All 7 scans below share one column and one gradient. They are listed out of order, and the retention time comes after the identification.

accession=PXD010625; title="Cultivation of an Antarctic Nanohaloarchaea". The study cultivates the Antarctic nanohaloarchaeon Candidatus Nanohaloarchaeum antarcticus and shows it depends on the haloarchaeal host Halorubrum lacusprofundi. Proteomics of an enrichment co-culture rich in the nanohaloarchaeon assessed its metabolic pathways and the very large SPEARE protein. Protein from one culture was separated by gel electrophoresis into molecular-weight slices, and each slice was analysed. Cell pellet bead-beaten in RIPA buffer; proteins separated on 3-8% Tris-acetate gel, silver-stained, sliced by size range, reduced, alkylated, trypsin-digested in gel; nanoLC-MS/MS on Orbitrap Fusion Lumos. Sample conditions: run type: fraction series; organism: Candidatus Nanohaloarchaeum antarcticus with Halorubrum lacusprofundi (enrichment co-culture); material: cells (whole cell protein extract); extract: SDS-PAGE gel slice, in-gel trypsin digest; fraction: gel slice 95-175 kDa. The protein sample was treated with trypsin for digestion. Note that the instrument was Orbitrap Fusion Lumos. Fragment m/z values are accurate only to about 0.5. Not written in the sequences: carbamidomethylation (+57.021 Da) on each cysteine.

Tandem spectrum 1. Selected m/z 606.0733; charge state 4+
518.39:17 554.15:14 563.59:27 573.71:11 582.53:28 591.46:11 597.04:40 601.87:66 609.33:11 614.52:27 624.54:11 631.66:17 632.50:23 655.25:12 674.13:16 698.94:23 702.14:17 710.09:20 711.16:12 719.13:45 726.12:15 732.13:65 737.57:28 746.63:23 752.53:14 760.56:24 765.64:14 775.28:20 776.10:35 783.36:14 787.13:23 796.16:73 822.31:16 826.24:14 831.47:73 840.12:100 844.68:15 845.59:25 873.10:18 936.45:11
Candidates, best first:
1. EVVEERLHTTPEAVAELNTRK (prob. 0.99)
Fragment assignments: 518.39 -> y4 | 601.87 -> precursor-H2O^4 | 614.52 -> y11^2 or y5-NH3 | 631.66 -> y5 | 732.13 -> y19^3 | 746.63 -> b13^2 | 760.56 -> y6 | 796.16 -> b14^2 | 831.47 -> y7 or b15^2
RT (min): 27.6

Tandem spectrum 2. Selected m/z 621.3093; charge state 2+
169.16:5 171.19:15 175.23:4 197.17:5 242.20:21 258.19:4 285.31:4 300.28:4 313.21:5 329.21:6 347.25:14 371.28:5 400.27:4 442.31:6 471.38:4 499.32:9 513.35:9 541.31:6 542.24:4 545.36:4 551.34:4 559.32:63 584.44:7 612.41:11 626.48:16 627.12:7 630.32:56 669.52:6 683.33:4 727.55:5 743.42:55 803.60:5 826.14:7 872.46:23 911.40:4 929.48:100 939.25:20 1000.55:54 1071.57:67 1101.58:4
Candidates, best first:
1. AVAAGELAPDGDR (prob. 0.99)
Fragment assignments: 171.19 -> b2 | 175.23 -> y1 | 242.20 -> b3 | 285.31 -> a4 | 313.21 -> b4 | 329.21 -> y3-H2O | 347.25 -> y3 | 471.38 -> a6 | 499.32 -> b6 | 541.31 -> y5-H2O | 559.32 -> y5 | 584.44 -> a7 | 630.32 -> y6 | 683.33 -> b8 | 743.42 -> y7 | 872.46 -> y8 | 911.40 -> y9-H2O | 929.48 -> y9 | 1000.55 -> y10 | 1071.57 -> y11
RT (min): 25.5

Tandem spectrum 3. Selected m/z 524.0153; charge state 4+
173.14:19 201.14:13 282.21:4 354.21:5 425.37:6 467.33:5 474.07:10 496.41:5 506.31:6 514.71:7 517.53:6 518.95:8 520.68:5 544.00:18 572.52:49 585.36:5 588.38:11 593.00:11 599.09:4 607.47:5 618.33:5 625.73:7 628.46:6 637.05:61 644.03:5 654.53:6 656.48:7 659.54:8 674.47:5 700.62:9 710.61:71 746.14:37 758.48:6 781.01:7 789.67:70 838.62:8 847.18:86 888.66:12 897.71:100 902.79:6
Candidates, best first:
1. VTVTDSAFEGGRDGIYLHR (prob. 0.99)
Fragment assignments: 173.14 -> a2 | 201.14 -> b2 | 282.21 -> b3-H2O | 425.37 -> y3 | 474.07 -> y12^3 | 544.00 -> y9^2 | 572.52 -> y10^2 | 585.36 -> b6-H2O | 588.38 -> y4 | 593.00 -> y16-H2O^3 or y16-NH3^3 | 637.05 -> y11^2 | 656.48 -> b7-H2O | 674.47 -> b7 | 710.61 -> y12^2 | 746.14 -> y13^2 | 758.48 -> y6 | 789.67 -> y14^2 | 847.18 -> y15^2 | 888.66 -> y16-H2O^2 | 897.71 -> y16^2
RT (min): 29.7

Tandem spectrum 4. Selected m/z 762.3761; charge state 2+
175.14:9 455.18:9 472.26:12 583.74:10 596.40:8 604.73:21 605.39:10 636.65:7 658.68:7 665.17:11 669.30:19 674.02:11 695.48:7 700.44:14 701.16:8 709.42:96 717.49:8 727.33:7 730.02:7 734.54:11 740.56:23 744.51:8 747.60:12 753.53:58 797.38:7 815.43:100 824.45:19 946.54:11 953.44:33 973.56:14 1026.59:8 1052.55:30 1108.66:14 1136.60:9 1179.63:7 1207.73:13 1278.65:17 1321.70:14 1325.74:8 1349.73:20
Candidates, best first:
1. VSERVEDGTYAAAR (prob. 0.99)
Fragment assignments: 175.14 -> y1 | 455.18 -> b4-NH3 | 472.26 -> b4 | 604.73 -> y11^2 or b11^2 | 669.30 -> y12^2 | 700.44 -> b6 | 709.42 -> y7 | 753.53 -> precursor-H2O^2 | 797.38 -> b7-H2O | 815.43 -> b7 | 824.45 -> y8 | 953.44 -> y9 | 973.56 -> b9 | 1052.55 -> y10 | 1136.60 -> b10 | 1179.63 -> a11 | 1207.73 -> b11 | 1278.65 -> b12 | 1321.70 -> a13 | 1349.73 -> b13
RT (min): 22.8

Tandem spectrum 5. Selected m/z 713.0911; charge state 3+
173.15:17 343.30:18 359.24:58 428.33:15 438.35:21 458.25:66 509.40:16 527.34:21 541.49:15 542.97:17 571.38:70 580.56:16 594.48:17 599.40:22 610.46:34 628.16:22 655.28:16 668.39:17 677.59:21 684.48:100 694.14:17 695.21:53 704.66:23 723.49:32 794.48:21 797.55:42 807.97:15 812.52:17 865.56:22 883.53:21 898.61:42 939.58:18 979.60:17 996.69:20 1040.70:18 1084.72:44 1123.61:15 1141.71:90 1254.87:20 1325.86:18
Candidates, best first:
1. TVAAIATIAAIGGETLILVPSR (prob. 0.99)
Fragment assignments: 173.15 -> a2 | 343.30 -> b4 | 359.24 -> y3 | 428.33 -> a5 | 438.35 -> b5-H2O | 458.25 -> y4 | 509.40 -> b6-H2O | 527.34 -> b6 | 542.97 -> y10^2 | 571.38 -> y5 | 610.46 -> b7-H2O | 628.16 -> y12^2 | 684.48 -> y6 | 723.49 -> b8-H2O | 794.48 -> b9-H2O | 797.55 -> y7 | 812.52 -> b9 | 865.56 -> b10-H2O | 883.53 -> b10 | 898.61 -> y8 | 996.69 -> b11 | 1084.72 -> y10 | 1141.71 -> y11 | 1254.87 -> y12 | 1325.86 -> y13
RT (min): 44.9

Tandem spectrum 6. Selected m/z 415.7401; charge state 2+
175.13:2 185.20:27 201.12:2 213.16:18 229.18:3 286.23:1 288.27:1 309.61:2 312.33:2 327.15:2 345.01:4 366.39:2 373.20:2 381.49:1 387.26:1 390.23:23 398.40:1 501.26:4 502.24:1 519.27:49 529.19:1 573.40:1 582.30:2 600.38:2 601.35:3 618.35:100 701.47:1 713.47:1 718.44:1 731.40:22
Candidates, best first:
1. VLVEGSAR (prob. 0.99)
Fragment assignments: 175.13 -> y1 | 185.20 -> a2 | 213.16 -> b2 | 229.18 -> y2-NH3 | 390.23 -> y4 | 501.26 -> y5-H2O | 519.27 -> y5 | 601.35 -> y6-NH3 | 618.35 -> y6 | 731.40 -> y7
RT (min): 22.6

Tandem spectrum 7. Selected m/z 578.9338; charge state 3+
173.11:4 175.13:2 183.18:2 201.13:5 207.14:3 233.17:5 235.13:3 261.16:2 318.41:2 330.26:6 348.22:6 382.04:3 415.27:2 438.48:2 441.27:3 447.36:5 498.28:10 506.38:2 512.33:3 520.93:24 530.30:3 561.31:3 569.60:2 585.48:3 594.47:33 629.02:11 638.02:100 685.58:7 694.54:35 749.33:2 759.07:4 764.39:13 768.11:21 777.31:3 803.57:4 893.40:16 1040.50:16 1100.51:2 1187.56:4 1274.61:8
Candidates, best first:
1. EAFLSFFEEHGHER (prob. 0.99)
Fragment assignments: 173.11 -> a2 | 175.13 -> y1 | 183.18 -> b2-H2O | 201.13 -> b2 | 318.41 -> y5^2 | 330.26 -> b3-H2O | 348.22 -> b3 | 441.27 -> y3 | 447.36 -> y7^2 | 498.28 -> y4 | 520.93 -> y8^2 | 530.30 -> b5-H2O | 585.48 -> y9-H2O^2 | 594.47 -> y9^2 | 629.02 -> y10-H2O^2 | 638.02 -> y10^2 | 694.54 -> y11^2 | 759.07 -> y12-H2O^2 | 764.39 -> y6 | 768.11 -> y12^2 | 803.57 -> y13^2 | 893.40 -> y7 | 1040.50 -> y8 | 1100.51 -> b9 | 1187.56 -> y9 | 1274.61 -> y10
RT (min): 34.4